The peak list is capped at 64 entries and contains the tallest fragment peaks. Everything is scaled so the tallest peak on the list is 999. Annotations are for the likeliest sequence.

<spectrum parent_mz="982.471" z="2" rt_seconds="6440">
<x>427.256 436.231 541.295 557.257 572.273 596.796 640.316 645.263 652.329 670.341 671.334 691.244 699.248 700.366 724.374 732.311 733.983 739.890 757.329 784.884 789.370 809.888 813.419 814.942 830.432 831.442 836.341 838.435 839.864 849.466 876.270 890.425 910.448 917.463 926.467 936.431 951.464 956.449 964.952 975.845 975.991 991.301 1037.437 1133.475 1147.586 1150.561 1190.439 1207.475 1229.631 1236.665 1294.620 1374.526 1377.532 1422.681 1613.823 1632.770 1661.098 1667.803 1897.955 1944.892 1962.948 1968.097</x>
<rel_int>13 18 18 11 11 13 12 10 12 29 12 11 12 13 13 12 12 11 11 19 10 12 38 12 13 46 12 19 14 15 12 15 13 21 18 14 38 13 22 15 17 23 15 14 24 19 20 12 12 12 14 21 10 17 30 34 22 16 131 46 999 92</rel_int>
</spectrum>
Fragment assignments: none
Proposed peptide: not identified
Precursor neutral mass: 1962.927 Da

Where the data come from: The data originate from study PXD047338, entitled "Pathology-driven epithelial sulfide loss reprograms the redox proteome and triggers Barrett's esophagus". The sample under study is from Homo sapiens. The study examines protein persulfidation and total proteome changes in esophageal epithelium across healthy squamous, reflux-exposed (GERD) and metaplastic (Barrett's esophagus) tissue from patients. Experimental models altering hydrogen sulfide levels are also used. Biopsies lysed in HEN buffer with NBF-Cl; persulfidated proteins enriched (dimedone-based switch) or total proteome after methanol/chloroform precipitation; trypsin digestion, HLB desalting; nanoLC C18 gradient, timsTOF Pro 2 PASEF DDA; PEAKS Online. The protease here was trypsin. MS instrument: timsTOF Pro 2.